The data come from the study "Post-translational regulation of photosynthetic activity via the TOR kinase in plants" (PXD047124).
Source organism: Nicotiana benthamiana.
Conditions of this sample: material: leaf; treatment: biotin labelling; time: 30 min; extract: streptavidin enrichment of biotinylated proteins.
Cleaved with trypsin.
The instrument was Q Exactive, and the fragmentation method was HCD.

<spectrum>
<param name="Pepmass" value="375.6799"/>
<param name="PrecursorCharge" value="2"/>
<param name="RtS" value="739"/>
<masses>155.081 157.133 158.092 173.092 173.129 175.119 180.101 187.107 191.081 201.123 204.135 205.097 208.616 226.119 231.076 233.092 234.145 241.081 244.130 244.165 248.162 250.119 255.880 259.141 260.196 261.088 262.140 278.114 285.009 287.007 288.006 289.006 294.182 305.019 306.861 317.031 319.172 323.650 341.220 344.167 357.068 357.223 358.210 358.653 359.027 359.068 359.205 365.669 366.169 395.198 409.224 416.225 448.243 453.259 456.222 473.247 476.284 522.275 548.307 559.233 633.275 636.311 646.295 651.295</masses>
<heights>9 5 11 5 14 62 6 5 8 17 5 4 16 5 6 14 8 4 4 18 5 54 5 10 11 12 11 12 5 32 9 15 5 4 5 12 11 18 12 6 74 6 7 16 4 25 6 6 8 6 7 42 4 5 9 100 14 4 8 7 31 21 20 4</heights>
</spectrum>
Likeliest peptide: NYGPGSR
Estimated probability: 95%
Explained intensity: 38%; Backbone bonds with an ion: 5 of 6; Protein: 40S ribosomal protein S29 (LOC104212316, A0A1U7V0A7); Protein positions: 13-19; Neutral mass: 749.345 Da; Order not shown by the fragments: G5-S6
Ion assignments: {"y5": 473.247, "y1": 175.119, "a2": 250.119, "y4": 416.225, "y6": 636.311, "y4++": 208.616, "b2": 278.114, "b2-NH3": 261.088, "y1-NH3": 158.092, "y3": 319.172, "y5-NH3": 456.222}